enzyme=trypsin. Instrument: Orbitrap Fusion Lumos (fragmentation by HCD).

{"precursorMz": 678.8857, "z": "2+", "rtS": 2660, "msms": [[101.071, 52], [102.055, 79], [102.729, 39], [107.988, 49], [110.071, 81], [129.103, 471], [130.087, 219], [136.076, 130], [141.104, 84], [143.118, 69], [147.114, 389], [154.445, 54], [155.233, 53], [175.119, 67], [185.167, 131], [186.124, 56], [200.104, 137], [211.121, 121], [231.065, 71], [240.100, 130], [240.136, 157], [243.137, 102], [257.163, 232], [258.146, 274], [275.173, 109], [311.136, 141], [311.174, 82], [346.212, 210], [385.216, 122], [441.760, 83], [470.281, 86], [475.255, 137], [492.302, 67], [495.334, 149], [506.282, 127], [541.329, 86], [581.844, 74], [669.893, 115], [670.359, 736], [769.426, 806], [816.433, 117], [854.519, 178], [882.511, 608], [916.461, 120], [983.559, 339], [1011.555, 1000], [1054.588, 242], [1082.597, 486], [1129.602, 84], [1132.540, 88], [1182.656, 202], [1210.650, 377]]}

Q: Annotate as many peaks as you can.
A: 101.07 [imm Q], 102.06 [imm E], 129.10 [y1-H2O], 130.09 [y1-NH3], 147.11 [y1], 200.10 [int AQ], 211.12 [b2-NH3], 243.14 [int LE], 257.16 [y2-H2O], 258.15 [y2-NH3], 275.17 [y2], 346.21 [y3], 385.22 [b7^2], 441.76 [b8^2], 470.28 [b4], 475.26 [y4], 506.28 [b9^2], 670.36 [b6], 769.43 [b7], 854.52 [a8], 882.51 [b8], 983.56 [a9], 1011.56 [b9], 1082.60 [b10], 1182.66 [a11], 1210.65 [b11]

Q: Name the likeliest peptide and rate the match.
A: ARLEAEVLEAQK, firm, 99%

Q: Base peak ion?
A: m/z 1011.555 is due to b9, that is, the first 9 residues (ARLEAEVLE), charge 1+.